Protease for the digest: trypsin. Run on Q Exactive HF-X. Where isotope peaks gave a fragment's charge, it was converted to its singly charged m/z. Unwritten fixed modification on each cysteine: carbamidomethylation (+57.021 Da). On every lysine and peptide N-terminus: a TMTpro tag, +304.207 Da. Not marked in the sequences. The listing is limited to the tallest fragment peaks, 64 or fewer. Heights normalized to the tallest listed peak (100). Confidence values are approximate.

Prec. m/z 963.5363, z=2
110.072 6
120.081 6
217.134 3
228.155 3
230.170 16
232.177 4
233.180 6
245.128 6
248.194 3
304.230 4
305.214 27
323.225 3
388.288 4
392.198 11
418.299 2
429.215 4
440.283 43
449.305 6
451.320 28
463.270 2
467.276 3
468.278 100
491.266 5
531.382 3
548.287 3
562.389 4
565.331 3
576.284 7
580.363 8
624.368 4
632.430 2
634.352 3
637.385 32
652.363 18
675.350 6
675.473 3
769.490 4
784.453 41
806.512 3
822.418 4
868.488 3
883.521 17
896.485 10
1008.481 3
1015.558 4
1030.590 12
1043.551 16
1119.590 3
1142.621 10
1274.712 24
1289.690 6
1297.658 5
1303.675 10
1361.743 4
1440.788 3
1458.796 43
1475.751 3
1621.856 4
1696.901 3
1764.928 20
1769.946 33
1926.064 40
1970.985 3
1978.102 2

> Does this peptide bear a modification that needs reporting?
No, none to report.

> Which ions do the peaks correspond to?
  451.320 y1
  580.363 y2
  637.385 y3
  784.453 y4
  883.521 y5
  1030.590 y6
  1274.712 y8
  1361.743 y9
  1458.796 y10
  468.278 b1
  565.331 b2
  652.363 b3
  896.485 b5
  1043.551 b6
  1142.621 b7
  1289.690 b8
  1475.751 b10
  1440.788 y10-H2O
  634.352 b3-H2O
  440.283 a1
  624.368 a3
  868.488 a5
  1015.558 a6
  1926.064 precursor
  217.134 int. PF-CO
  245.128 int. PF
  392.198 int. PFF
  429.215 int. PSPF
  491.266 int. PFFV
  576.284 int. PSPFF
  675.350 int. PSPFFV
  120.081 Imm-F
  305.214 whole tag

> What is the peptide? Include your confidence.
YPSPFFVFGEK - 99%

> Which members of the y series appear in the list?
y1, y2, y3, y4, y5, y6, y8, y9 and y10.

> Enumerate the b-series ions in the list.
b1, b2, b3, b5, b6, b7, b8 and b10.